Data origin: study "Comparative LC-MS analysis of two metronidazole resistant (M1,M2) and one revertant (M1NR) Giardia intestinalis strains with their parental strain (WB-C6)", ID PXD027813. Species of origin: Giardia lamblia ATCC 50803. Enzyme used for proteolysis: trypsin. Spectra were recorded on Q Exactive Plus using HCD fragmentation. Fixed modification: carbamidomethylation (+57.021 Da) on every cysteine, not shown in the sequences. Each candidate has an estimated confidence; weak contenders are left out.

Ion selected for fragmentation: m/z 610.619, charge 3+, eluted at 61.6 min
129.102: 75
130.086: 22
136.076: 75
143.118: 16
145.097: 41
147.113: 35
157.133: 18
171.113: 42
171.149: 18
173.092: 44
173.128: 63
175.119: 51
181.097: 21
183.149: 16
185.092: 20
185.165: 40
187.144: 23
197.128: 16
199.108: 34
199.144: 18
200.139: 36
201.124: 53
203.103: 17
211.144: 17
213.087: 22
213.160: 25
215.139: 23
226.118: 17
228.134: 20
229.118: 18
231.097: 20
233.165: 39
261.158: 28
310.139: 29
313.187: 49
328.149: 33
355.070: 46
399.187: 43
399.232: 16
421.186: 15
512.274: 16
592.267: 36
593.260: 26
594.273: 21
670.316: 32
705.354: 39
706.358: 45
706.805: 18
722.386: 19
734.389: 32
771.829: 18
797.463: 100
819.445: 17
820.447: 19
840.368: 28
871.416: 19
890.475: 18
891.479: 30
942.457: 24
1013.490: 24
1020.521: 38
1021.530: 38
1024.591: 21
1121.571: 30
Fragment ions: 147.113 y1, 871.416 y7, 942.457 y8, 1013.490 y9, 231.097 b2, 129.102 y1-H2O, 130.086 y1-NH3, 213.087 b2-H2O, 203.103 a2
Candidates, best first:
- ETTEDLQAAEEEISHK, 0.90
Modifications: none
Formula: C75H120N20O33
Cleavages seen: 5 of 15
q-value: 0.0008
Protein: Ankyrin repeat protein 3 (GL50803_0040831, A0A644EZ15)
Precursor neutral mass: 1828.835 Da
Residues whose order the peaks leave open: E1-T2, T3-Q7, E10-H15